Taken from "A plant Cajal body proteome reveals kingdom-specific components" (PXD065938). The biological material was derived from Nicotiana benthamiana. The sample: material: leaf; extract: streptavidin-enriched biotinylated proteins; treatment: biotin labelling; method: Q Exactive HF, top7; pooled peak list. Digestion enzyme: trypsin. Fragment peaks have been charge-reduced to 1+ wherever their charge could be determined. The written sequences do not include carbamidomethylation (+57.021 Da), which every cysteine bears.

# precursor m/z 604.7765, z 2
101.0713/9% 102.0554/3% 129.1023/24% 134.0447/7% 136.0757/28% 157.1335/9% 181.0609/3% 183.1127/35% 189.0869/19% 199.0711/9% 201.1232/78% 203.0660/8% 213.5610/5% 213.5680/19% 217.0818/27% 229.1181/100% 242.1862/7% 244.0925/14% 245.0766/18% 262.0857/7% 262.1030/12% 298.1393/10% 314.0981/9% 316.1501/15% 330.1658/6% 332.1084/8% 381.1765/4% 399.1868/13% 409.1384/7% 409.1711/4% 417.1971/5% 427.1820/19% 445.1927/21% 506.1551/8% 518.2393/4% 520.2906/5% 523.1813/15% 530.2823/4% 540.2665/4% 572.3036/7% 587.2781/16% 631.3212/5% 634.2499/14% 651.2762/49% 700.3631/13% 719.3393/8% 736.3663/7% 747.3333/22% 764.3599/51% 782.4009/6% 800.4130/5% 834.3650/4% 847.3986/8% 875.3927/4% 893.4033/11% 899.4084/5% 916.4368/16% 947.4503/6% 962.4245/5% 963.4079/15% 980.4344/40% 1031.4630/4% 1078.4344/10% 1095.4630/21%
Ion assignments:
ion	m/z
Imm-Q	101.0713
Imm-E	102.0554
y(1)	134.0447
int. SE-CO	189.0869
int. SE-H2O	199.0711
a(2)	201.1232
int. DS	203.0660
int. SE	217.0818
b(2)	229.1181
int. LK	242.1862
y(2)-H2O	244.0925
y(2)-NH3	245.0766
int. NM[Oxidation]	262.0857
y(2)	262.1030
b(3)-H2O	298.1393
int. DSE-H2O	314.0981
b(3)	316.1501
int. SEL	330.1658
int. DSE	332.1084
y(3)	409.1384
a(4)	417.1971
b(4)-H2O	427.1820
b(4)	445.1927
y(4)-NH3	506.1551
int. KNM[Oxidation]Q	518.2393
y(4)	523.1813
b(5)-H2O	540.2665
y(5)-CH4SO	587.2781
y(5)-NH3	634.2499
y(5)	651.2762
y(6)-CH4SO	700.3631
y(6)-NH3	747.3333
y(6)	764.3599
b(7)-H2O	782.4009
b(7)	800.4130
y(7)-H2O	875.3927
y(7)	893.4033
y(8)-CH4SO	916.4368
b(8)	947.4503
y(8)-H2O	962.4245
y(8)-NH3	963.4079
y(8)	980.4344
y(9)-CH4SO	1031.4630
y(9)-NH3	1078.4344
y(9)	1095.4630
Interpretation: LDSELKNM[Oxidation]QD [99%]
Molecular formula: C48H81N13O21S
Mass error: -0.5 ppm
Bond coverage: 9 of 9
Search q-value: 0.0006
Source protein: Keratin, type II cytoskeletal 1 (KRT1, P04264)
Protein positions: 252-261
Measured neutral mass: 1207.538 Da